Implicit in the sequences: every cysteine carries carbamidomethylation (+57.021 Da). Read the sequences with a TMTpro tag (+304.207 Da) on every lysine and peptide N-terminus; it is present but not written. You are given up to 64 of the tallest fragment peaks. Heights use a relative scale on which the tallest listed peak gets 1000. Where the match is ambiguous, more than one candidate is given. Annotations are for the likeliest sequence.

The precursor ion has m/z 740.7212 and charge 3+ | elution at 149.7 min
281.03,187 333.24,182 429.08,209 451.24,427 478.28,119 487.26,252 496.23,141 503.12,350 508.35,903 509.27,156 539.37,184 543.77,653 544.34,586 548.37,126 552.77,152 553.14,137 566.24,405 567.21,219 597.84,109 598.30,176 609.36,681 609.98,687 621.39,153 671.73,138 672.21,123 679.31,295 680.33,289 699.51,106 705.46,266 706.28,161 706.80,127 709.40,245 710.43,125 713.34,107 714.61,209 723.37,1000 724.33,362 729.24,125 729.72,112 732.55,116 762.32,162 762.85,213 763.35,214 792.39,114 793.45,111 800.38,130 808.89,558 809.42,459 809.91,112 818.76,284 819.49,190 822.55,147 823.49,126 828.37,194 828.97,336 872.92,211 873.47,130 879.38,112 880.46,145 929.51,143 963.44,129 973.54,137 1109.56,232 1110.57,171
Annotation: 451.24: y3, 566.24: y4, 679.31: y5, 792.39: y6, 879.38: y7, 709.40: b3, 822.55: b4, 597.84: b7^2, 710.43: b3+i
Candidate sequences:
- YQIINEEFSLLDFER	90%
Elemental formula: C96[13C]7H155N21[15N]2O31
Error: -0.8 ppm
Bond coverage: 8 of 14
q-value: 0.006
Protein: BLOC-2 complex member HPS3 (HPS3, Q969F9)
Location: 163-177
Observed mass: 2219.142 Da
Order not fixed by the main ion series: Y1-I3, N5-E7, F13-R15

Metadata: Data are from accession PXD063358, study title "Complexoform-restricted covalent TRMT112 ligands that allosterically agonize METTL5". Sample source (organism): Homo sapiens. Recorded for this sample: strain: Ramos; material: cells; extract: streptavidin enrichment of probe-labelled proteins (protein-directed ABPP); method: TMT multiplex, MS3, Orbitrap; multiplexed conditions: DMSO or competitors FWG-1A, FWG-1B, FWG-2A, FWG-2B (50 µM, 3 h) followed by alkyne probes FWG-3A, FWG-3B, FWG-4A, FWG-4B (10 µM, 1 h); fraction: 07. enzyme=trypsin. Fragmentation: CID. The fragment scans are low resolution (about ±0.5 m/z).